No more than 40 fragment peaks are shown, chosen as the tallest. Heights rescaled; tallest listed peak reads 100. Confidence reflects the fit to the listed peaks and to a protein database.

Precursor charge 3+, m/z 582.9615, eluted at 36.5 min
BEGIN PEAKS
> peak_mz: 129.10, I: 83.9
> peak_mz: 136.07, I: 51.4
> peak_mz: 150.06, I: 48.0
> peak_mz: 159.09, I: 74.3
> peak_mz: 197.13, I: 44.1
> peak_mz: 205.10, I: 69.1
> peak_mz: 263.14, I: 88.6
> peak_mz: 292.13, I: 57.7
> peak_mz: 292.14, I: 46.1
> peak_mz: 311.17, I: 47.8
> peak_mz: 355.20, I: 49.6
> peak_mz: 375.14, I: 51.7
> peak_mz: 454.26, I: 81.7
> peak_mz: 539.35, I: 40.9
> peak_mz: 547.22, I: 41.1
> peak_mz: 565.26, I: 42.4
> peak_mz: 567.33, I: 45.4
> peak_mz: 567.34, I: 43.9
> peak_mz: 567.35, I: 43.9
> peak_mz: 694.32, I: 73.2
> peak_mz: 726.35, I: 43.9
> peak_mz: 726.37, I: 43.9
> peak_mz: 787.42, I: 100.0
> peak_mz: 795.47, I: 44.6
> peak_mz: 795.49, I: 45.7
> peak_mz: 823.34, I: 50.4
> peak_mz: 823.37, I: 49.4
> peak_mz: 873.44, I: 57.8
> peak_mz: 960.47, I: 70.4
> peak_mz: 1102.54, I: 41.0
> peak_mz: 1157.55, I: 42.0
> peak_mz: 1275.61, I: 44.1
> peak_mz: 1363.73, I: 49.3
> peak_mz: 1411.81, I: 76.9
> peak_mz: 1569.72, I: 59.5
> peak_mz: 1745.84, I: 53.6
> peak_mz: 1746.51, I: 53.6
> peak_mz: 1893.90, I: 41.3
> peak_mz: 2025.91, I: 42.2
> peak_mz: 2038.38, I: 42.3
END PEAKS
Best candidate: IPVTGVLDEETKEWM - high
Molecular formula: C78H123N17O26S; Calculated mass: 1745.8546 Da; Precursor mass error: +4.6 ppm; Explained intensity: 14%; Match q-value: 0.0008; Protein: Matrix metalloproteinase-15 (MMP15, P51511); Residues: 92-106; Precursor neutral mass: 1745.863 Da
Assignments:
BEGIN PEAKS
> peak_mz: 129.10, I: 83.9, annotation: ?
> peak_mz: 136.07, I: 51.4, annotation: ?
> peak_mz: 150.06, I: 48.0, annotation: y1
> peak_mz: 159.09, I: 74.3, annotation: ?
> peak_mz: 197.13, I: 44.1, annotation: ?
> peak_mz: 205.10, I: 69.1, annotation: ?
> peak_mz: 263.14, I: 88.6, annotation: ?
> peak_mz: 292.13, I: 57.7, annotation: ?
> peak_mz: 292.14, I: 46.1, annotation: ?
> peak_mz: 311.17, I: 47.8, annotation: ?
> peak_mz: 355.20, I: 49.6, annotation: ?
> peak_mz: 375.14, I: 51.7, annotation: ?
> peak_mz: 454.26, I: 81.7, annotation: ?
> peak_mz: 539.35, I: 40.9, annotation: a6
> peak_mz: 547.22, I: 41.1, annotation: ?
> peak_mz: 565.26, I: 42.4, annotation: ?
> peak_mz: 567.33, I: 45.4, annotation: ?
> peak_mz: 567.34, I: 43.9, annotation: ?
> peak_mz: 567.35, I: 43.9, annotation: b6
> peak_mz: 694.32, I: 73.2, annotation: y5
> peak_mz: 726.35, I: 43.9, annotation: ?
> peak_mz: 726.37, I: 43.9, annotation: ?
> peak_mz: 787.42, I: 100.0, annotation: ?
> peak_mz: 795.47, I: 44.6, annotation: b8
> peak_mz: 795.49, I: 45.7, annotation: ?
> peak_mz: 823.34, I: 50.4, annotation: ?
> peak_mz: 823.37, I: 49.4, annotation: y6
> peak_mz: 873.44, I: 57.8, annotation: ?
> peak_mz: 960.47, I: 70.4, annotation: ?
> peak_mz: 1102.54, I: 41.0, annotation: ?
> peak_mz: 1157.55, I: 42.0, annotation: ?
> peak_mz: 1275.61, I: 44.1, annotation: ?
> peak_mz: 1363.73, I: 49.3, annotation: ?
> peak_mz: 1411.81, I: 76.9, annotation: ?
> peak_mz: 1569.72, I: 59.5, annotation: ?
> peak_mz: 1745.84, I: 53.6, annotation: ?
> peak_mz: 1746.51, I: 53.6, annotation: ?
> peak_mz: 1893.90, I: 41.3, annotation: ?
> peak_mz: 2025.91, I: 42.2, annotation: ?
> peak_mz: 2038.38, I: 42.3, annotation: ?
END PEAKS

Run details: Sample origin: Homo sapiens. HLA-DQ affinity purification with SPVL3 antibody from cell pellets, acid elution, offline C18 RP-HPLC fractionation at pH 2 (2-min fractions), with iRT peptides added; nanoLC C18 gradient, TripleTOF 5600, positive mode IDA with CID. The sample: run type: fraction series; strain: IHW09063; material: HLA-homozygous B lymphoblastoid cells; medium: RPMI with 15% fetal bovine serum and sodium pyruvate; extract: HLA-DQ-bound peptides (SPVL3 antibody affinity eluate); fraction: RP-HPLC fraction 25. Note that the peptides were measured with no protease digestion. Instrument for these spectra: TripleTOF 5600.